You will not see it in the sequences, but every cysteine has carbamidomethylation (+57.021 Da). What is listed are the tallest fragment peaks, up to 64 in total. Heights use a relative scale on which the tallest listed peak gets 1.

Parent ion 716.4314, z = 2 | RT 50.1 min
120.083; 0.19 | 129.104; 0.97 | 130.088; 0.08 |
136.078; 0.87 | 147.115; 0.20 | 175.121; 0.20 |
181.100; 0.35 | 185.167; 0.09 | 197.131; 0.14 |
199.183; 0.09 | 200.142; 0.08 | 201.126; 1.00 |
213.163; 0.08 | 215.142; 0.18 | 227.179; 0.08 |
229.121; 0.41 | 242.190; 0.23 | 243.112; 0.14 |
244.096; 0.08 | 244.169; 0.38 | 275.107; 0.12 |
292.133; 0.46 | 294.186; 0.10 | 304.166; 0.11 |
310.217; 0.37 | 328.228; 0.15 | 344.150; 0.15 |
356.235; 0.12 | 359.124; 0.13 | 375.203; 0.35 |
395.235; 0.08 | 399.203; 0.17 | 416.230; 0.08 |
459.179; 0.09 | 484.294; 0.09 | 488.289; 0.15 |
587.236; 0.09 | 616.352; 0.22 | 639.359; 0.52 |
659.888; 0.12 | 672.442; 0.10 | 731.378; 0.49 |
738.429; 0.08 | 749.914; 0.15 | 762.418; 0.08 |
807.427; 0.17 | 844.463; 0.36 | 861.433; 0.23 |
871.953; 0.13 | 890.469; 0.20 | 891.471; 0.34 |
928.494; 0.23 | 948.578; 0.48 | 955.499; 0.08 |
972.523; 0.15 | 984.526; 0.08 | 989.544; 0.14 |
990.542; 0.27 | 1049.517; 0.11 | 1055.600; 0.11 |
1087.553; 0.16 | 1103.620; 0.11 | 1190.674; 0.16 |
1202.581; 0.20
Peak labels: 120.083 = F immonium; 129.104 = y1-H2O; 130.088 = y1-NH3; 147.115 = y1; 242.190 = b2; 294.186 = y2; 356.235 = b3; 395.235 = y3; 484.294 = b4; 639.359 = y5; 659.888 = y11(2+); 738.429 = y6; 1190.674 = y10
Proposed peptide: IKNQPIVPFTFK, high
PTMs: none
Theoretical neutral mass: 1430.8286 Da
Mass error: +13.7 ppm
Share of listed intensity explained: 21%
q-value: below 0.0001

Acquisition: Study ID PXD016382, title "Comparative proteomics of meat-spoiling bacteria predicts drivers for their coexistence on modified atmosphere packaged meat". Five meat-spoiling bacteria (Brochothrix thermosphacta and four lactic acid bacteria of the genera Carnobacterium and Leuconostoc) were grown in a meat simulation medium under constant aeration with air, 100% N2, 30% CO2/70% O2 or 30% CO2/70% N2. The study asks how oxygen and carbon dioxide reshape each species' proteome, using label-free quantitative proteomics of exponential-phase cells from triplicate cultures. Experimental condition: material: bacterial cells; medium: meat simulation medium; time: exponential growth phase. Peptides were generated by digestion with trypsin. These are HCD spectra acquired on Q Exactive HF-X.